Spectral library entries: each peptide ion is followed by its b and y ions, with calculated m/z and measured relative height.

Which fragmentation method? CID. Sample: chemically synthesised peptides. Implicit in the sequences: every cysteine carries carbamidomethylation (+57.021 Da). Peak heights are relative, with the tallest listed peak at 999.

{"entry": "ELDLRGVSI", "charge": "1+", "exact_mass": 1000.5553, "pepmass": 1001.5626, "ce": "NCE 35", "moz": [318.2024, 358.1609, 375.2238, 471.2449, 531.3250, 627.3461, 644.4090, 684.3675, 759.4359, 783.4359, 870.4680, 872.5200], "i": [1, 3, 1, 3, 137, 56, 999, 9, 38, 19, 77, 72], "label": ["y3", "b3", "y4", "b4", "y5", "b5", "y6", "b6", "y7", "b7", "b8", "y8"]}

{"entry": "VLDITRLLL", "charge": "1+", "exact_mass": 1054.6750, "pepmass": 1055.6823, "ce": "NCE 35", "moz": [328.1867, 441.2708, 514.3712, 542.3184, 615.4188, 698.4196, 728.5029, 811.5036, 843.5298, 924.5877, 956.6139], "i": [21, 16, 23, 11, 94, 161, 999, 70, 78, 171, 7], "label": ["b3", "b4", "y4", "b5", "y5", "b6", "y6", "b7", "y7", "b8", "y8"]}

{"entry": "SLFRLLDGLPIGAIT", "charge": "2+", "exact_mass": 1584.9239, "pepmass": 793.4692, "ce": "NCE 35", "moz": [233.1496, 304.1867, 348.1918, 361.2082, 423.2476, 474.2922, 504.2929, 508.3004, 556.8268, 571.3450, 613.3688, 617.3770, 641.8795, 677.3981, 684.4291, 693.4112, 730.4610, 733.9401, 741.4505, 845.4880, 856.4775, 902.5094, 969.5615, 1015.5935, 1082.6456, 1112.6462, 1225.7303, 1238.7467, 1282.7518, 1353.7889, 1385.8151, 1466.8729], "i": [8, 5, 8, 39, 13, 21, 23, 4, 16, 791, 45, 51, 115, 897, 81, 73, 158, 829, 114, 133, 95, 28, 40, 999, 28, 21, 244, 20, 29, 175, 3, 3], "label": ["y2", "y3", "b3", "y4", "b7^2+", "y5", "b4", "b9^2+", "b10^2+", "y6", "b11^2+", "b5", "b12^2+", "b13^2+", "y7", "y13^2+", "b6", "b14^2+", "y8", "b7", "y9", "b8", "y10", "b9", "y11", "b10", "b11", "y12", "b12", "b13", "y13", "b14"]}

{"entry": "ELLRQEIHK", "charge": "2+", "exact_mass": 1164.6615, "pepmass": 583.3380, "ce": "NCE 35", "moz": [243.1339, 284.1717, 356.2180, 385.2138, 397.2558, 405.7327, 441.7558, 462.2747, 510.2853, 512.3191, 526.2984, 640.3777, 654.3569, 769.4203, 810.4581, 882.5043, 923.5421, 1019.5632, 1036.6262], "i": [19, 131, 5, 10, 230, 16, 9, 27, 706, 55, 21, 42, 32, 646, 20, 999, 28, 447, 5], "label": ["b2", "y2", "b3", "b6^2+", "y3", "y6^2+", "b7^2+", "y7^2+", "b8^2+", "b4", "y4", "b5", "y5", "b6", "y6", "b7", "y7", "b8", "y8"]}

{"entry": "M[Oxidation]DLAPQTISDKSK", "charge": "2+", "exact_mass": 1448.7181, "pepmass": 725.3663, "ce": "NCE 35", "moz": [234.1448, 263.0696, 339.1951, 362.2398, 376.1537, 447.1908, 453.7482, 477.2667, 502.2746, 537.7931, 544.2436, 564.2988, 594.3351, 651.8486, 672.3021, 677.3828, 773.3498, 778.4305, 886.4339, 906.4891, 973.4659, 1003.5419, 1074.5790, 1088.4928, 1187.6631, 1216.5878, 1302.6899, 1303.6199], "i": [9, 76, 2, 47, 303, 143, 3, 15, 150, 40, 2, 140, 296, 22, 28, 49, 9, 56, 39, 12, 11, 999, 233, 41, 32, 18, 6, 20], "label": ["y2", "b2", "y6^2+", "y3", "b3", "b4", "y8^2+", "y4", "y9^2+", "y10^2+", "b5", "y5", "y11^2+", "y12^2+", "b6", "y6", "b7", "y7", "b8", "y8", "b9", "y9", "y10", "b10", "y11", "b11", "y12", "b12"]}

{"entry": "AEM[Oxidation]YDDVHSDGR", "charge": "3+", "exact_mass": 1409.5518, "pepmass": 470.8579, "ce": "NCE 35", "moz": [174.0873, 175.1190, 201.0870, 217.6033, 232.1404, 286.1328, 335.6670, 347.1674, 348.1224, 393.1805, 434.1994, 450.6939, 489.1871, 511.1857, 532.2256, 532.7031, 571.2583, 590.2166, 618.7273, 626.2126, 670.2646, 670.3267, 741.2396, 785.3536, 840.3080, 900.3806, 1063.4440], "i": [14, 41, 274, 6, 172, 108, 827, 26, 118, 177, 213, 511, 51, 42, 999, 999, 61, 242, 27, 48, 70, 70, 242, 12, 22, 6, 2], "label": ["y3^2+", "y1", "b2", "y4^2+", "y2", "y5^2+", "y6^2+", "y3", "b3", "y7^2+", "y4", "y8^2+", "b8^2+", "b4", "y9^2+", "b9^2+", "y5", "b10^2+", "b11^2+", "b5", "y11^2+", "y6", "b6", "y7", "b7", "y8", "y9"]}

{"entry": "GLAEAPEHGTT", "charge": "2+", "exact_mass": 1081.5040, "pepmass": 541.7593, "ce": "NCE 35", "moz": [171.1128, 221.1132, 242.1499, 278.1347, 321.1481, 356.6667, 371.1925, 403.1956, 415.1936, 421.1880, 431.7063, 442.2296, 456.7065, 482.2302, 513.2485, 544.2361, 641.2889, 668.3250, 712.3260, 805.3839, 841.3687, 862.4053, 912.4058, 963.4531], "i": [77, 4, 161, 4, 6, 15, 208, 10, 45, 19, 4, 453, 540, 459, 12, 1, 999, 17, 586, 23, 255, 16, 257, 190], "label": ["b2", "y2", "b3", "y3", "y6^2+", "y7^2+", "b4", "b8^2+", "y4", "y8^2+", "b9^2+", "b5", "y9^2+", "b10^2+", "y10^2+", "y5", "y6", "b7", "y7", "b8", "y8", "b9", "y9", "b10"]}

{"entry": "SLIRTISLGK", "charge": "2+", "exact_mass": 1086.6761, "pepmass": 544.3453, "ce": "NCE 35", "moz": [201.1234, 204.1343, 259.1708, 286.1818, 309.6947, 314.2074, 317.2183, 386.2398, 404.2504, 442.7818, 444.2873, 470.3085, 471.2926, 517.3344, 571.3562, 618.3821, 684.4403, 771.4723, 774.4832, 884.5564, 887.5673, 941.5778, 1000.6514], "i": [68, 320, 5, 10, 9, 24, 160, 52, 318, 51, 218, 143, 51, 193, 99, 140, 386, 389, 118, 999, 165, 775, 1], "label": ["b2", "y2", "y5^2+", "b5^2+", "y6^2+", "b3", "y3", "b7^2+", "y4", "b8^2+", "y8^2+", "b4", "b9^2+", "y5", "b5", "y6", "b6", "b7", "y7", "b8", "y8", "b9", "y9"]}

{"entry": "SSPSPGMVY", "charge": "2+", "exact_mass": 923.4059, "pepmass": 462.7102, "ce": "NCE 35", "moz": [175.0713, 182.0812, 272.1241, 281.1496, 359.1561, 412.1901, 456.2089, 469.2115, 513.2303, 566.2643, 644.2708, 653.2963, 743.3392, 750.3491, 837.3811], "i": [100, 940, 20, 246, 19, 54, 72, 32, 11, 28, 123, 11, 999, 263, 14], "label": ["b2", "y1", "b3", "y2", "b4", "y3", "b5", "y4", "b6", "y5", "b7", "y6", "b8", "y7", "y8"]}

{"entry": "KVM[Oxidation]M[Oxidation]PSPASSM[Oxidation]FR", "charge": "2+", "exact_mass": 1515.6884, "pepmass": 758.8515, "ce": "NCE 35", "moz": [228.1707, 322.1874, 375.2061, 402.1931, 406.1920, 469.2228, 481.2277, 498.2344, 522.2415, 556.2548, 598.2614, 619.2942, 643.2868, 645.2698, 671.7957, 694.8040, 706.3262, 714.3239, 803.3790, 811.3767, 874.4161, 898.4088, 961.4482, 995.4615, 1048.4802, 1142.4969, 1195.5156, 1289.5323, 1342.5840, 1388.6007], "i": [5, 9, 14, 3, 2, 11, 6, 28, 22, 18, 5, 7, 65, 54, 17, 999, 33, 39, 5, 84, 9, 16, 6, 218, 4, 43, 6, 11, 17, 8], "label": ["b2", "y2", "b3", "b7^2+", "y7^2+", "y3", "b9^2+", "y9^2+", "b4", "y4", "b11^2+", "b5", "y5", "y11^2+", "b12^2+", "y12^2+", "b6", "y6", "b7", "y7", "b8", "y8", "b9", "y9", "b10", "y10", "b11", "y11", "b12", "y12"]}

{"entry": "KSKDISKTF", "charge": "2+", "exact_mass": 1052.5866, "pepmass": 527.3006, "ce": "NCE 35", "moz": [166.0863, 216.1343, 267.1339, 330.1898, 344.2292, 394.2372, 395.2289, 419.7371, 444.7611, 459.2562, 463.2531, 482.2609, 572.3402, 595.3450, 659.3723, 710.3719, 787.4672, 838.4669, 888.5149, 925.4989], "i": [106, 94, 410, 6, 124, 246, 163, 11, 999, 105, 186, 85, 124, 180, 95, 134, 720, 85, 17, 281], "label": ["y1", "b2", "y2", "b6^2+", "b3", "b7^2+", "y3", "y7^2+", "b8^2+", "b4", "y8^2+", "y4", "b5", "y5", "b6", "y6", "b7", "y7", "b8", "y8"]}

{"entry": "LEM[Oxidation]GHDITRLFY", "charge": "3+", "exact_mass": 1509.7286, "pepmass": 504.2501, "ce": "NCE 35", "moz": [182.0812, 243.1339, 292.6285, 299.6710, 329.1496, 350.1420, 350.1949, 390.1693, 406.6840, 406.7369, 442.2336, 447.1908, 457.2078, 532.7798, 535.2584, 561.2905, 584.2497, 591.8004, 598.3348, 634.8082, 665.3347, 699.2767, 699.3295, 699.3824, 812.3607, 812.4665, 913.4084, 927.4935, 1064.5524, 1069.5095, 1121.5739, 1182.5936], "i": [116, 167, 35, 2, 54, 101, 101, 23, 51, 51, 12, 18, 35, 76, 50, 134, 34, 125, 28, 862, 301, 20, 20, 999, 60, 60, 2, 43, 1, 2, 2, 1], "label": ["y1", "b2", "b5^2+", "y4^2+", "y2", "b6^2+", "y5^2+", "b3", "b7^2+", "y6^2+", "y3", "b4", "b8^2+", "y8^2+", "b9^2+", "y9^2+", "b5", "b10^2+", "y4", "y10^2+", "b11^2+", "b6", "y11^2+", "y5", "b7", "y6", "b8", "y7", "y8", "b9", "y9", "b10"]}

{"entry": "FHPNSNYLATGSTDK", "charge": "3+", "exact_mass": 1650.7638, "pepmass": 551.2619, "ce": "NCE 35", "moz": [254.1241, 262.1397, 285.1346, 292.1348, 304.6479, 340.1665, 349.1562, 363.1874, 382.1874, 396.7085, 430.6879, 450.2195, 478.2402, 487.2299, 496.2303, 507.2409, 522.7485, 535.2617, 573.2723, 578.7776, 583.2623, 601.7831, 608.2886, 635.7991, 645.2991, 679.3257, 684.3255, 695.8229, 697.3052, 753.3364, 792.4098, 860.3686, 955.4731, 973.4526, 1044.4897], "i": [1, 8, 133, 2, 36, 87, 41, 23, 2, 90, 504, 71, 53, 999, 18, 374, 326, 10, 364, 6, 17, 60, 423, 10, 36, 824, 26, 48, 106, 33, 156, 394, 17, 77, 22], "label": ["y5^2+", "y2", "b2", "b5^2+", "y6^2+", "y7^2+", "b6^2+", "y3", "b3", "y8^2+", "b7^2+", "y4", "y9^2+", "b8^2+", "b4", "y5", "b9^2+", "y10^2+", "b10^2+", "y11^2+", "b5", "b11^2+", "y6", "y12^2+", "b12^2+", "y7", "y13^2+", "b13^2+", "b6", "b14^2+", "y8", "b7", "y9", "b8", "b9"]}

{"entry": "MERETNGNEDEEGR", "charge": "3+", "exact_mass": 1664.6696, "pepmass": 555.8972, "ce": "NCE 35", "moz": [175.1190, 181.0951, 209.0994, 232.1404, 245.6164, 261.0904, 273.6207, 303.1299, 324.1445, 361.1830, 367.6512, 381.1660, 409.6767, 417.1915, 424.6727, 453.1834, 466.6982, 490.2256, 510.2049, 531.2195, 546.2341, 588.7329, 605.2526, 625.2500, 647.2817, 653.2542, 703.3005, 717.7755, 734.2952, 746.2863, 761.3246, 767.8218, 818.3461, 848.3381, 905.3596, 932.3890, 1019.4025, 1061.4316, 1120.4502, 1176.4586], "i": [13, 6, 1, 183, 11, 64, 1, 35, 16, 305, 45, 99, 39, 49, 139, 89, 265, 460, 78, 573, 49, 188, 999, 17, 83, 113, 177, 97, 450, 17, 184, 174, 93, 60, 69, 57, 4, 11, 1, 5], "label": ["y1", "y3^2+", "b3^2+", "y2", "y4^2+", "b2", "b4^2+", "y5^2+", "b5^2+", "y3", "y6^2+", "b6^2+", "b7^2+", "b3", "y7^2+", "y8^2+", "b8^2+", "y4", "y9^2+", "b9^2+", "b4", "b10^2+", "y5", "y11^2+", "b5", "b11^2+", "y12^2+", "b12^2+", "y6", "b13^2+", "b6", "y13^2+", "b7", "y7", "y8", "b8", "y9", "b9", "y10", "b10"]}